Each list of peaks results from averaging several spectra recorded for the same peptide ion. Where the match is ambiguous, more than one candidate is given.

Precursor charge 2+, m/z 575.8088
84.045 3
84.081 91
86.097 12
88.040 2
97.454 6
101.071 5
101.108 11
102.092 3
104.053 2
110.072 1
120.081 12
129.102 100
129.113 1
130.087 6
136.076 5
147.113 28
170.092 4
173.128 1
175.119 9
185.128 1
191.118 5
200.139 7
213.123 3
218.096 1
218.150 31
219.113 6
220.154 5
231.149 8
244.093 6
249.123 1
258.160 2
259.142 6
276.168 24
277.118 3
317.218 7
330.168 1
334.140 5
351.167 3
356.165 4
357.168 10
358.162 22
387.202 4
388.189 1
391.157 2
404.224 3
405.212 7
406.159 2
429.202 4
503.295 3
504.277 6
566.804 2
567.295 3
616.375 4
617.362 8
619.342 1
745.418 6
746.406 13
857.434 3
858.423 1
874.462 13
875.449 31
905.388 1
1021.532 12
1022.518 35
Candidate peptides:
* KFEELVQ(+0.98)TR 99%
Modified residues: deamidation on Q7 | Formula: C51H83N13O17 | Cleavages seen: 8 of 8 | Organism: Escherichia coli
Peak assignments: 84.045 Imm-E-H2O; 84.081 Imm-K-NH3; 86.097 Imm-L/I; 101.108 a1; 120.081 Imm-F; 129.113 Imm-R; 175.119 y1; 258.160 b2-H2O; 259.142 b2-NH3; 276.168 b2; 330.168 internal VQ(+0.98)T; 387.202 b3-H2O; 388.189 b3-NH3; 405.212 b3; 406.159 internal FEE; 504.277 y4; 566.804 prec-H2O²⁺; 567.295 prec-NH3²⁺; 617.362 y5; 746.406 b6; 857.434 b7-H2O; 858.423 b7-NH3; 875.449 b7; 1022.518 y8

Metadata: Organism(s): Escherichia coli. Tandem mass spectra were obtained by HCD.